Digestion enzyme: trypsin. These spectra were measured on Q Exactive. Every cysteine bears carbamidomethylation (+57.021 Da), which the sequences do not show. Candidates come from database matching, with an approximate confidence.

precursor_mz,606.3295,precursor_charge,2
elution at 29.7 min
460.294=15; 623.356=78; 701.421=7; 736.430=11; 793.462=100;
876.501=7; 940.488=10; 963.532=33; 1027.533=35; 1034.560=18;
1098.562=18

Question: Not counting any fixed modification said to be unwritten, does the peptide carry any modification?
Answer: Yes. What should be reported: oxidation on M4.

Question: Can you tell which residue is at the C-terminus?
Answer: Arginine (R).

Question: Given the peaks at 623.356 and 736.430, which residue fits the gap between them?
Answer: That is a gap of 113.074, so it matches leucine or isoleucine (L/I) (residue mass 113.084).

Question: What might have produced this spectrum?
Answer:
* IASM[Oxidation]GIYVVSR, probability 99%

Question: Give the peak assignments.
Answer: 793.462 [y7]; 623.356 [y5]; 1027.533 [y9]; 963.532 [y9-CH4SO]; 1098.562 [y10]; 460.294 [y4]; 736.430 [y6]; 940.488 [y8]; 876.501 [y8-CH4SO]

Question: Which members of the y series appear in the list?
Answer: y4, y5, y6, y7, y8, y9 and y10.

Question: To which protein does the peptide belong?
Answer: Glucose-1-phosphate adenylyltransferase small subunit, chloroplastic (APS1, P55228), residues 296 to 306; it is shared, with other genes numbering 3.